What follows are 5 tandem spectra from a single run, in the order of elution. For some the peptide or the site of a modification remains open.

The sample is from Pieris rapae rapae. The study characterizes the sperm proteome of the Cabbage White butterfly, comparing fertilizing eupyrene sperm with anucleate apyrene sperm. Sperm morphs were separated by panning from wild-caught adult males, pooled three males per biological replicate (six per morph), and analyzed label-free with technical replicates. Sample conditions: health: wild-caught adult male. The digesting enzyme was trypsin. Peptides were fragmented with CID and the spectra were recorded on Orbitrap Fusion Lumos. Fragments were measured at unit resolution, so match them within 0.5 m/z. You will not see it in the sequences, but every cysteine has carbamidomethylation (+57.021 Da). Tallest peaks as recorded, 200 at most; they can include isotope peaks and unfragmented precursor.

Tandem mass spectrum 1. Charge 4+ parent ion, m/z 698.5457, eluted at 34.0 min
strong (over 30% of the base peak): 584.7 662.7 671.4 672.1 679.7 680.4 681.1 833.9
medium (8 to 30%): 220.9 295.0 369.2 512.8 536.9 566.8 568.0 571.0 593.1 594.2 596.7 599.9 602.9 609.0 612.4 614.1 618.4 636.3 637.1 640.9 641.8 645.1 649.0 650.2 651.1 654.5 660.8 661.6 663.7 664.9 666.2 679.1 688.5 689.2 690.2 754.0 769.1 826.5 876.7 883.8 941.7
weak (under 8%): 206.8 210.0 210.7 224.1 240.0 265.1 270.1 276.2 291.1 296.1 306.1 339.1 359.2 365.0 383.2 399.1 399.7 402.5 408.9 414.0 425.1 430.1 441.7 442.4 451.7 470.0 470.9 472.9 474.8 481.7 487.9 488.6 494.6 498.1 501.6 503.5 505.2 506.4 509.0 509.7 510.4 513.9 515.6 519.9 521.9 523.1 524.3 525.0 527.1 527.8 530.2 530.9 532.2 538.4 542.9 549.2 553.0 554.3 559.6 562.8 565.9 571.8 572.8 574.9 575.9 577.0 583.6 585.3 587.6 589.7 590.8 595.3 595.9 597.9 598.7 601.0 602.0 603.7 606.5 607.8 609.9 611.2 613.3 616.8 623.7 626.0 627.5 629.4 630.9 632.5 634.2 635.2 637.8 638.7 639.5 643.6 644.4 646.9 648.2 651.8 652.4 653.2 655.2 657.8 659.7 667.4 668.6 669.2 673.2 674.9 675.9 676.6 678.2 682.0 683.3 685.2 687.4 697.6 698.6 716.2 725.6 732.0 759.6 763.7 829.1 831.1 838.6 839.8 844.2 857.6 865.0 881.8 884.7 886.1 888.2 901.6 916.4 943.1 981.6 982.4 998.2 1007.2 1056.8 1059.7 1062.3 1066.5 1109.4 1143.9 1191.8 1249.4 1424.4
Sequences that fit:
* FQQQHQIDDDDDDDDDLQHHRR - high
Molecular formula: C112H163N39O46
Precursor mass error: -2.8 ppm
Cleavages seen: 6 of 21
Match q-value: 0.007
Order not shown by the fragments: F1-Q2, H5-I7, D11-R22
What each peak is: b2+ at 276.2 | b4+ at 532.2 | b9++ at 571.0 | y18+++ at 754.0 | y12++ at 769.1 | y13++ at 826.5 | y14++ at 883.8 | y15++ at 941.7

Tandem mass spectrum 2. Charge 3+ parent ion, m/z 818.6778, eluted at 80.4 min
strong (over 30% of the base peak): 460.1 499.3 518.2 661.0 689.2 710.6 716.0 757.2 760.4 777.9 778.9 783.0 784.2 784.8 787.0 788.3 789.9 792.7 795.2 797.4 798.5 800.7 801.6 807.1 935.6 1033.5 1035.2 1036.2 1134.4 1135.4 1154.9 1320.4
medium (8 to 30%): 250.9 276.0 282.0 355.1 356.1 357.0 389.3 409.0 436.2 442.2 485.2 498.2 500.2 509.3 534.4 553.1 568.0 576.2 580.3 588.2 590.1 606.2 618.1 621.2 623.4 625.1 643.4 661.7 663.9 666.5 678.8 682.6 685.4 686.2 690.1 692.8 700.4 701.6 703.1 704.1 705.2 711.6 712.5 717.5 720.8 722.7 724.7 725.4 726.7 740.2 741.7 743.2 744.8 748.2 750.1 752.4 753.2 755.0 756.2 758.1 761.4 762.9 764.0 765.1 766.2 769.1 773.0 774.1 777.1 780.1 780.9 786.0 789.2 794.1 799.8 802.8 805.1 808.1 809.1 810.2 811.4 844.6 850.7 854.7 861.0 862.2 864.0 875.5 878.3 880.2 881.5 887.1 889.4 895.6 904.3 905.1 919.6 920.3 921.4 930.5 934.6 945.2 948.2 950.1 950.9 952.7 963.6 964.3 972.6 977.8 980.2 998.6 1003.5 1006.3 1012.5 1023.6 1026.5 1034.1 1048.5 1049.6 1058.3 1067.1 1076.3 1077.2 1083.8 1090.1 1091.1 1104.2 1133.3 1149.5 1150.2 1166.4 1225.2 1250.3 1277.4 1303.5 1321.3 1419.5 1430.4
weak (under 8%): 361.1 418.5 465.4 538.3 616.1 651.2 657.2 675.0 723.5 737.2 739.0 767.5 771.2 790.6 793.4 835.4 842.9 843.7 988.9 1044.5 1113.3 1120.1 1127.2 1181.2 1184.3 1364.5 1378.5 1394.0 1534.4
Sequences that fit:
* NADMGEEMQQDAVDCATQALEK - very high
Molecular formula: C96H156N28O41S3
Precursor mass error: -1.2 ppm
Cleavages seen: 14 of 21
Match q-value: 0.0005
Order not shown by the fragments: N1-E6, E7-M8, Q10-D11
What each peak is: y2+ at 276.0 | y3+ at 389.3 | y4+ at 460.1 | y9++ at 518.2 | y5+ at 588.2 | b11-H2O++ at 616.1 | b6+ at 618.1 | b11++ at 625.1 | y12++ or b12++ at 661.0 | y6+ at 689.2 | b13++ at 710.6 | y13++ at 724.7 | y7+ at 760.4 | y7+ iso1 at 761.4 | b8+ at 878.3 | y8+ at 920.3 | b18-H2O++ at 988.9 | b9+ at 1006.3 | b19++ at 1033.5 | y9+ at 1035.2 | y9+ iso1 at 1036.2 | b20++ at 1090.1 | y10+ at 1134.4 | y10+ iso1 at 1135.4 | b21++ at 1154.9 | b12+ or y12+ at 1320.4 | b13+ at 1419.5 | b14+ at 1534.4

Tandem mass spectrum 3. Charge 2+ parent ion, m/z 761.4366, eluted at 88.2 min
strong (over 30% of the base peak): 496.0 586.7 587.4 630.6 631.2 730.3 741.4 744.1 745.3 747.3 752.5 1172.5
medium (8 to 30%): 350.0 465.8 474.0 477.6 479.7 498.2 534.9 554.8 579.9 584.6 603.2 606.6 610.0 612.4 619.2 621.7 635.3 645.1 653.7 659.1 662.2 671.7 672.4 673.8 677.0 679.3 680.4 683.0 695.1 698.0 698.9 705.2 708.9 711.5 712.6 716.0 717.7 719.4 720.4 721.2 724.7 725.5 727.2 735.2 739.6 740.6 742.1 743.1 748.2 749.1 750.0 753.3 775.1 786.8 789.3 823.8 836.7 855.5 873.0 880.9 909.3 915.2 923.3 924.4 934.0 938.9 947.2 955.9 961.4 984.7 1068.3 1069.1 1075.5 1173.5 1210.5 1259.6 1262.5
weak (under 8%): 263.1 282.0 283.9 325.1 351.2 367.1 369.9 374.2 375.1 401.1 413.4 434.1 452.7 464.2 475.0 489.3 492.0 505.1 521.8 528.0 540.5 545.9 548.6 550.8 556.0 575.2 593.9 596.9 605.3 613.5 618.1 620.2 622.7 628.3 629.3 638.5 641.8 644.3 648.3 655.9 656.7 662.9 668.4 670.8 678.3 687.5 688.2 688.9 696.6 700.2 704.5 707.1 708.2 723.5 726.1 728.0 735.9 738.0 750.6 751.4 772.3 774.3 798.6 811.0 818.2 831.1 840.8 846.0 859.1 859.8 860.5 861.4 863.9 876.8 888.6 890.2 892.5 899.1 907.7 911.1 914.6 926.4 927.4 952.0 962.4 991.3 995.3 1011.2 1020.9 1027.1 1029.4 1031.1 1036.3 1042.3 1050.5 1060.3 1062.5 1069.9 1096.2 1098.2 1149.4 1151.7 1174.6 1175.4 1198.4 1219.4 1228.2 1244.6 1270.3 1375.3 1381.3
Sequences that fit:
* VYSPSQIGAFVLIK - low
What each peak is: b2+ at 263.1 | b3+ at 350.0 | b3+ iso1 at 351.2 | y11++ at 586.7 | y5+ at 619.2 | y12++ at 630.6 | b6-NH3+ at 645.1 | b6+ at 662.2 | y7-NH3+ at 730.3 | y7+ at 747.3 | y7+ iso1 at 748.2 | prec-H2O++ at 752.5 | b7+ at 775.1 | y8+ at 860.5 | b10+ at 1050.5 | y10+ at 1075.5 | b11+ at 1149.4 | y11+ at 1172.5 | y11+ iso1 at 1173.5 | b12-H2O+ at 1244.6 | y12+ at 1259.6 | b12+ at 1262.5

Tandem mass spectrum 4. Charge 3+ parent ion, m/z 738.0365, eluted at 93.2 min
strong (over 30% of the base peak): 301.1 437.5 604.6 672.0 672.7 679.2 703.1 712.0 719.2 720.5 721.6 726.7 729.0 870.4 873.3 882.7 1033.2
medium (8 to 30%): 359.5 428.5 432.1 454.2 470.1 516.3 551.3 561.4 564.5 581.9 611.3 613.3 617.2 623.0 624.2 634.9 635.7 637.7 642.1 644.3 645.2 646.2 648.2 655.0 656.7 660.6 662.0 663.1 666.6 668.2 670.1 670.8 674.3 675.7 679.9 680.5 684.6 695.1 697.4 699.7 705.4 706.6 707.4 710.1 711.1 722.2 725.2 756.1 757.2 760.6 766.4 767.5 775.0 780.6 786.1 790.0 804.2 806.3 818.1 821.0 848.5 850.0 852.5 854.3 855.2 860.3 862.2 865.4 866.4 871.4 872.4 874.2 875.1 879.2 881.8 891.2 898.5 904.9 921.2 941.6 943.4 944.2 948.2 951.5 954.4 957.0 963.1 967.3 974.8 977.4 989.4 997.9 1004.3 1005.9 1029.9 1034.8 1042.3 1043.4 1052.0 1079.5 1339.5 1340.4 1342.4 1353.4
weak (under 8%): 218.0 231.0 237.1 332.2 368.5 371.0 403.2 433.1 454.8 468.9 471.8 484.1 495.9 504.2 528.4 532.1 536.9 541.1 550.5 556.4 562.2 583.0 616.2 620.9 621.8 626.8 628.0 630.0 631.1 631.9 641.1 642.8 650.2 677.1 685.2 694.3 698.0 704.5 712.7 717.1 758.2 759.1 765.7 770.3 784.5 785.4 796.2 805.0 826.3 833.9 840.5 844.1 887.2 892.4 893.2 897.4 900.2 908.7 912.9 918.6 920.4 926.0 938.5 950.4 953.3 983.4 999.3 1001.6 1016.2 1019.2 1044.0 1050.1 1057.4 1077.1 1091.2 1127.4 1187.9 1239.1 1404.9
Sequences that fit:
* CGLAELLLPENEPGSSIMPGK - very high
Molecular formula: C95H158N24O32S2
Precursor mass error: -1.7 ppm
Cleavages seen: 10 of 20
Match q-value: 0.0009
Order not shown by the fragments: C1-G2, A4-L6, E10-E12, P13-I17, P19-G20
What each peak is: b2+ at 218.0 | y3+ at 301.1 | y4+ at 432.1 | y9++ at 437.5 | b6+ at 644.3 | y13++ at 672.0 | y7+ or b13++ at 719.2 | b7+ at 757.2 | b8+ at 870.4 | b8+ iso1 at 871.4 | y9+ at 873.3 | y9+ iso1 at 874.2 | y18++ at 941.6 | b9+ at 967.3 | y19++ at 997.9 | b20++ at 1033.2 | b12+ at 1339.5 | b12+ iso1 at 1340.4 | y13+ at 1342.4

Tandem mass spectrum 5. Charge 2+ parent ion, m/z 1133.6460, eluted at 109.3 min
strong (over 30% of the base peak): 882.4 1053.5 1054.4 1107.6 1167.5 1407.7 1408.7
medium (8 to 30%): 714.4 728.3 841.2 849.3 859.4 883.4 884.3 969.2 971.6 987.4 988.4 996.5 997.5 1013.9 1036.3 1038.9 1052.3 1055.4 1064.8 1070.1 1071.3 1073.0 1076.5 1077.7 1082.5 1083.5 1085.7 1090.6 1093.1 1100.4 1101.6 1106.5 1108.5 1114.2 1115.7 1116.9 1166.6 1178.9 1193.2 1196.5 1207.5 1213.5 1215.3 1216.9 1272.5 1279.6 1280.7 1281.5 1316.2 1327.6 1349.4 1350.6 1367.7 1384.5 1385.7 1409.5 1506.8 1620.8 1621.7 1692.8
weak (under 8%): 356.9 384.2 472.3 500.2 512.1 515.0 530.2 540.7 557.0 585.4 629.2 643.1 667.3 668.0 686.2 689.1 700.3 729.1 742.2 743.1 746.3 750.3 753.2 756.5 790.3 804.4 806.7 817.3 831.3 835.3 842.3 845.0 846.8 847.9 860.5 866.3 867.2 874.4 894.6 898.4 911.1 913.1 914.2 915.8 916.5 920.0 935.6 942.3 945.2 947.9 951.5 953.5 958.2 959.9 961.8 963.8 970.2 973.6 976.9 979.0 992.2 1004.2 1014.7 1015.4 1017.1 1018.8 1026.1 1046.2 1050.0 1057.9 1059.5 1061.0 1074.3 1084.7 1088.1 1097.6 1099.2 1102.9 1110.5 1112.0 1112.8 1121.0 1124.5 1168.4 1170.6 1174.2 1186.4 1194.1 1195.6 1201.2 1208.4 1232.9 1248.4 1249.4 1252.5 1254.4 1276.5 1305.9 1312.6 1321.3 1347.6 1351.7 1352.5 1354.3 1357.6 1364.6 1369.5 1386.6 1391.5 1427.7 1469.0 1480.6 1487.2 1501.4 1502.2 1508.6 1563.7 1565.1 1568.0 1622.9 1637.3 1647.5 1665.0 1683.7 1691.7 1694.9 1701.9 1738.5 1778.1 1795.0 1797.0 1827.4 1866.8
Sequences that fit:
* IGLGSFAGGVGALIGNPAEIALIR - very high
Molecular formula: C103H172N28O29
Precursor mass error: -3.1 ppm
Cleavages seen: 13 of 23
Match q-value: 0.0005
Order not shown by the fragments: I1-A7, P17-A18, A21-R24
What each peak is: y3-NH3+ at 384.2 | y4+ at 472.3 | y5+ at 585.4 | y6+ at 714.4 | b9-H2O+ at 742.2 | a10+ at 831.3 | b10+ at 859.4 | b10+ iso1 at 860.5 | y8+ at 882.4 | y8+ iso1 at 883.4 | b11-H2O+ at 898.4 | b12+ at 987.4 | b12+ iso1 at 988.4 | y9+ at 996.5 | y9+ iso1 at 997.5 | y10+ at 1053.5 | y10+ iso1 at 1054.4 | b13-H2O+ at 1082.5 | b13-H2O+ iso1 at 1083.5 | b13+ at 1100.4 | y11+ at 1166.6 | b14-H2O+ at 1195.6 | b14+ at 1213.5 | y12+ at 1279.6 | y12+ iso1 at 1280.7 | y13+ at 1350.6 | y13+ iso1 at 1351.7 | b16+ at 1384.5 | y14+ at 1407.7 | y14+ iso1 at 1408.7 | y15+ at 1506.8 | y16+ at 1563.7 | y17+ at 1620.8 | y17+ iso1 at 1621.7